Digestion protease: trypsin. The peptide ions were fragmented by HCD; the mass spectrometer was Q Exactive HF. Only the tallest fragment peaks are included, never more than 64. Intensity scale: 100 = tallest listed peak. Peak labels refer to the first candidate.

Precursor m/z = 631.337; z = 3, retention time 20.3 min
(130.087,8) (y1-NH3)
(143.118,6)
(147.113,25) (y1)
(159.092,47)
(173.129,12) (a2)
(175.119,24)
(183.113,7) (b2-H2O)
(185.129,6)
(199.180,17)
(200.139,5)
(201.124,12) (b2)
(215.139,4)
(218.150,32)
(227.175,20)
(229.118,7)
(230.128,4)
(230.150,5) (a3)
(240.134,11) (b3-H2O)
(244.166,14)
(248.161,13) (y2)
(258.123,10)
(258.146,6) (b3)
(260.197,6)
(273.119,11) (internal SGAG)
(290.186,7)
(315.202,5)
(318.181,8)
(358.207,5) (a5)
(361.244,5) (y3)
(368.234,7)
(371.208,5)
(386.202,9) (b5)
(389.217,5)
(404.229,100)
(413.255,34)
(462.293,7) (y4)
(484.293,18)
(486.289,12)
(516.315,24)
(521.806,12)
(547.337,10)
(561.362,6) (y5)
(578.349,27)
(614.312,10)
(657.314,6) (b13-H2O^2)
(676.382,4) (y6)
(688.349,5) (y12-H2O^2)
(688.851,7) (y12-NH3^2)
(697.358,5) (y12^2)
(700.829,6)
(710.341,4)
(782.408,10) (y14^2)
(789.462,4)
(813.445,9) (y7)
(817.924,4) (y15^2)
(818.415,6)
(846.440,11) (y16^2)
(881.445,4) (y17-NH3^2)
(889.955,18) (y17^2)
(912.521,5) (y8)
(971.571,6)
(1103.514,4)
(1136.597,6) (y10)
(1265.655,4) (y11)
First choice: ISGAGIQESHVHDVTITK [confident]
Chemical formula: C81H134N24O28 | Monoisotopic mass: 1890.9799 Da | Matched intensity: 32% | Bond coverage: 16 of 17 | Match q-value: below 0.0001 | Measured neutral mass: 1890.989 Da | Order not fixed by the main ion series: S9-H10